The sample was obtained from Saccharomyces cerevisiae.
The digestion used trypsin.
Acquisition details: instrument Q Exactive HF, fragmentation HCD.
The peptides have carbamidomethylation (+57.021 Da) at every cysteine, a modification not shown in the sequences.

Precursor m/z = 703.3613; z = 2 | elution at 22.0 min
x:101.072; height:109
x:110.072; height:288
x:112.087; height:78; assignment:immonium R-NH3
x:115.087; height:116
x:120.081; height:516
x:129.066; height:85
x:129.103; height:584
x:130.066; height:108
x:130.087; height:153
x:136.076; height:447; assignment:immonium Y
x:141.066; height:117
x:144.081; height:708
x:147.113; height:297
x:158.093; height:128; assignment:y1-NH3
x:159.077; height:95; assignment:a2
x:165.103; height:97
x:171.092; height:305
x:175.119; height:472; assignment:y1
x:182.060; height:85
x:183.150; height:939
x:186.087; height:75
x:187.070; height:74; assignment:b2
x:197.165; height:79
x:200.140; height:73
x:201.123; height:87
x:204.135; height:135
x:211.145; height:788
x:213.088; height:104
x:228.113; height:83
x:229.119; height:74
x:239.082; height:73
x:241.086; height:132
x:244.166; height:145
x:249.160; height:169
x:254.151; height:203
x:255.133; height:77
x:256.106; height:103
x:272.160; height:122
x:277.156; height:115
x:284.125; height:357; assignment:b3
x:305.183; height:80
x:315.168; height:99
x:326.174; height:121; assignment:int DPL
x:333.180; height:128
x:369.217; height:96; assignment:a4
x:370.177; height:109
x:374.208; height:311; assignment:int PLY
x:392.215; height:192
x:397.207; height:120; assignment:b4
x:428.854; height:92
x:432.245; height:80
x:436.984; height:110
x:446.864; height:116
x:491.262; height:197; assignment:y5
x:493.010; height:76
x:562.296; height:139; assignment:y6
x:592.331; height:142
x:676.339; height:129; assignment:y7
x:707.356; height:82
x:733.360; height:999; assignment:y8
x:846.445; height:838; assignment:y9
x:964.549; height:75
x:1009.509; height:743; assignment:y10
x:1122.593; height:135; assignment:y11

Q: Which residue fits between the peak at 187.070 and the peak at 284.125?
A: The observed gap, 97.055, agrees with the residue mass of proline (P), 97.053.

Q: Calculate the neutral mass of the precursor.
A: 1404.708 Da, i.e. (m/z − 1.00728) × 2.

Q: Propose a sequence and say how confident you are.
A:
* ADPLYLGNAGTASR - 0.99

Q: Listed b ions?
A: b2, b3 and b4.

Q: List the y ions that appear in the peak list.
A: y1, y5, y6, y7, y8, y9, y10 and y11.

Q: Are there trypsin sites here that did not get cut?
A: No site was missed.